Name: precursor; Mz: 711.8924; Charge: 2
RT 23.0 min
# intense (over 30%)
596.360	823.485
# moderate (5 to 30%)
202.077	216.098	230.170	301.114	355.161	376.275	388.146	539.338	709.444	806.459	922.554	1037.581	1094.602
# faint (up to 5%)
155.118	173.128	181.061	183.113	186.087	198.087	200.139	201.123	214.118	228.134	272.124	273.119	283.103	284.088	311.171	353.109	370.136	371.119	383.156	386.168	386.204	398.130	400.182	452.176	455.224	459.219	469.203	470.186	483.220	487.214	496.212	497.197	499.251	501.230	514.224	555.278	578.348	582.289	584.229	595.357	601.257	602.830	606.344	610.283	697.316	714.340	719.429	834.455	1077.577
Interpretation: ISQGDVNIGYK(tmt) (firm)
Molecular formula: C60[13C]4H104N15[15N]O20; Theoretical neutral mass: 1421.7717 Da; Precursor mass error: -1.0 ppm; Explained intensity: 81%; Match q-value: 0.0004; From protein: Peptide deformylase (def, A0A4U8VP97); Observed mass: 1421.770 Da
Fragment matches:
173.128 a2
183.113 b2-H2O
186.087 int QG
198.087 int SQ-H2O
200.139 int NI-CO
201.123 b2
214.118 int VN
216.098 int SQ
228.134 int NI
230.170 whole tag
272.124 int GDV
273.119 int SQG
301.114 int QGD
311.171 b3-H2O
376.275 y1
386.168 int GDVN
386.204 b4
388.146 int SQGD
400.182 int QGDV
483.220 b5-H2O
501.230 b5
539.338 y2
578.348 y3-H2O
582.289 b6-H2O
596.360 y3
602.830 y9-H2O^2
697.316 b7-NH3
709.444 y4
714.340 b7
806.459 y5-NH3
823.485 y5
922.554 y6
1037.581 y7
1077.577 y8-NH3
1094.602 y8

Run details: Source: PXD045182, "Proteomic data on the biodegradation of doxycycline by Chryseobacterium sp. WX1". The sample material stems from Chryseobacterium sp. P567. Sample details: strain: WX1; material: cells; time: 24 h; medium: doxycycline degradation medium. The digesting enzyme was trypsin. Acquired on Orbitrap Exploris 480 with HCD.